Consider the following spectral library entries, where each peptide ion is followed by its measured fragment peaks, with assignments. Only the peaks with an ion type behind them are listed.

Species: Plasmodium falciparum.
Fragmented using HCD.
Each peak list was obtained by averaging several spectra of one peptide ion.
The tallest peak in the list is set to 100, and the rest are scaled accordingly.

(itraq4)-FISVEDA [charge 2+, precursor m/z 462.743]
145.108	59	tag ion
187.071	24	y2-18
205.082	52	y2
227.066	18	internal-ED-18
245.077	5	internal-ED
264.183	16	a1
292.178	66	b1
377.267	6	a2
405.262	31	b2
474.283	100	b3-18
492.294	51	b3
563.368	7	a4
573.352	32	b4-18
591.363	7	b4
720.406	8	b5
835.433	4	b6
Probability: 99%

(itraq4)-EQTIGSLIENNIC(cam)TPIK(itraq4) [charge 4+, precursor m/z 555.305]
102.055	7	imm. E
133.044	9	imm. C(cam)
145.109	13	tag ion
215.140	6	internal-TI
226.084	7	internal-EN-18
229.095	10	internal-NN
243.136	8	internal-IE
244.094	8	internal-EN
251.181	15	y3^2
274.153	6	b1
291.217	100	y1
340.128	9	internal-ENN-18
358.138	9	internal-ENN
402.214	9	b2
404.302	26	y2
471.224	7	internal-IENN
485.251	19	b3-18
501.356	69	y3
503.262	24	b3
598.336	7	b4-18
602.404	15	y4
673.369	15	b5
742.391	23	b6-18
760.403	15	b6
762.436	14	y5
855.476	13	b7-18
873.487	7	b7
Probability: 99%

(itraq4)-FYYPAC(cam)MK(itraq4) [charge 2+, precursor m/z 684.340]
136.076	21	imm. Y
145.108	66	tag ion
264.182	11	a1
291.215	100	y1
292.178	31	b1
329.128	17	internal-PAC(cam)
422.255	24	y2
455.242	13	b2
582.288	21	y3
590.310	9	a3
653.324	11	y4
750.377	43	y5
913.439	8	y6
Probability: 99%